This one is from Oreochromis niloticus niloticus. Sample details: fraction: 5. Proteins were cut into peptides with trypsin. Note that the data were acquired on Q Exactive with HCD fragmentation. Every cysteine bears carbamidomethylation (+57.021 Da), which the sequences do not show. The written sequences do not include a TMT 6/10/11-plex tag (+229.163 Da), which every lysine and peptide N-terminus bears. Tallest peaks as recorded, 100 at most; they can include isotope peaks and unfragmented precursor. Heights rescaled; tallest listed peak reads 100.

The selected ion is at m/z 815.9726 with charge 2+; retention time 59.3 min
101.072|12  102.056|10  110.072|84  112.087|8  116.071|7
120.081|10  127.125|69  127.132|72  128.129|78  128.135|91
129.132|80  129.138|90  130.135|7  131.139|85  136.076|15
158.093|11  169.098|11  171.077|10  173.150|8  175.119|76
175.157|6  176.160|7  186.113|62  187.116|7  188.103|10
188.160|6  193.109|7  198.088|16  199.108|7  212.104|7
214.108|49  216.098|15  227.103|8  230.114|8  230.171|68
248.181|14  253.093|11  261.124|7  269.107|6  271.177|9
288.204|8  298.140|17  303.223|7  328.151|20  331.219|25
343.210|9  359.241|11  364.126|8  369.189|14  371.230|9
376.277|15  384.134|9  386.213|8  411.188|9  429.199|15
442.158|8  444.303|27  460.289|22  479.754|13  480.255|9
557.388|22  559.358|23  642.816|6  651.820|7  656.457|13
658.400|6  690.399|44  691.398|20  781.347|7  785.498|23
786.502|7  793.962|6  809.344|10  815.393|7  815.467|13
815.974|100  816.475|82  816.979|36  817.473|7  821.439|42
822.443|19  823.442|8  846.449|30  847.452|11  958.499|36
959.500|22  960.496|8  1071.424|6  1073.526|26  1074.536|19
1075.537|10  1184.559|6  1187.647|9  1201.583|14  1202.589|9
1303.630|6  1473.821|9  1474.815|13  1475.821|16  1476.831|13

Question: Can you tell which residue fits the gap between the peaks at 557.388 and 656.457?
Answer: For a gap of 99.069, the match is valine (V), with residue mass 99.068.

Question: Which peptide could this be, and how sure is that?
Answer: TLIVEPYVTPNR
Probability: 0.99

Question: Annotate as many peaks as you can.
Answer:
815.974 precursor++
128.135 reporter
129.138 reporter
131.139 reporter
816.475 precursor++ 13C
129.132 reporter
128.129 reporter
175.119 y1
127.132 reporter
127.125 reporter
230.171 tag ion
816.979 precursor++ 13C2
846.449 y7
444.303 b2
331.219 b1
785.498 b5
557.388 b3
136.076 Y immonium
369.189 y3-NH3
656.457 b4
847.452 y7 13C
158.093 y1-NH3
102.056 E immonium
1187.647 y10
112.087 R-NH3 immonium
386.213 y3
303.223 a1
817.473 precursor++ 13C3
786.502 b5 13C
130.135 reporter